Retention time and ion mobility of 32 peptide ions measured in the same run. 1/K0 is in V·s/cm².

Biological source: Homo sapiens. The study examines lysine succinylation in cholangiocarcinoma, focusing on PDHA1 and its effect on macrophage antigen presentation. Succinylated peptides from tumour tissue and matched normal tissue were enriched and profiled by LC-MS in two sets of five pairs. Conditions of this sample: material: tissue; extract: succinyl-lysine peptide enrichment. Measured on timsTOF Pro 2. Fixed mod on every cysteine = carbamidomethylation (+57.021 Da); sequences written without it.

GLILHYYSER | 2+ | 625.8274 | 24.2 min | 0.955
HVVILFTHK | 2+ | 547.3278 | 18.2 min | 0.892
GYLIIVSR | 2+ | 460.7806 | 33.5 min | 0.821
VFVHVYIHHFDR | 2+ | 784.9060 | 21.3 min | 1.089
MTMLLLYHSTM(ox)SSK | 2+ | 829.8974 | 34.4 min | 1.140
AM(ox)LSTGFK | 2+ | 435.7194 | 14.0 min | 0.770
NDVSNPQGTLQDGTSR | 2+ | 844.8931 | 12.1 min | 1.031
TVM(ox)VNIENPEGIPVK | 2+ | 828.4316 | 34.2 min | 1.057
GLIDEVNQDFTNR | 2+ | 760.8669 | 37.8 min | 1.026
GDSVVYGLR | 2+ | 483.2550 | 21.3 min | 0.819
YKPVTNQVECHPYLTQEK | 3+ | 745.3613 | 16.1 min | 1.024
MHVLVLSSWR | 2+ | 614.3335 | 35.8 min | 0.929
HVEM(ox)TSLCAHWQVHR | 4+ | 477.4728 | 14.6 min | 0.772
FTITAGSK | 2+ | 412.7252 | 14.9 min | 0.750
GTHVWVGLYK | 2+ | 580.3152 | 25.0 min | 0.881
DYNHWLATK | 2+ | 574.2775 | 21.4 min | 0.898
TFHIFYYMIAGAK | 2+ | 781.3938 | 47.7 min | 1.043
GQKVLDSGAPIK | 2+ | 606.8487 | 11.8 min | 0.926
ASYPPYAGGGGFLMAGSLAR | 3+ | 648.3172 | 47.1 min | 0.988
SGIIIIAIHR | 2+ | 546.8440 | 33.9 min | 0.909
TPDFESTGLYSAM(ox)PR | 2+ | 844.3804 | 30.3 min | 1.054
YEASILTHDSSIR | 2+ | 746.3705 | 21.7 min | 0.994
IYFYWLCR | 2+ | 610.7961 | 50.5 min | 0.944
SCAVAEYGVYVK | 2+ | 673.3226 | 26.2 min | 0.968
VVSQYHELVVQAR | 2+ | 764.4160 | 19.5 min | 1.041
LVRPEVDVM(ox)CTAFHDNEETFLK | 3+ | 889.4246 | 35.2 min | 0.995
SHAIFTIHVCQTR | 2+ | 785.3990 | 21.4 min | 1.065
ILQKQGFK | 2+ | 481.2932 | 7.1 min | 0.828
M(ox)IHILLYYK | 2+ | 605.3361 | 34.1 min | 0.931
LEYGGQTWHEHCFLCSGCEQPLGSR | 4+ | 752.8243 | 31.2 min | 0.826
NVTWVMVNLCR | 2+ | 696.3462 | 45.1 min | 0.958
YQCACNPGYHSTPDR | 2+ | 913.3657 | 7.3 min | 1.092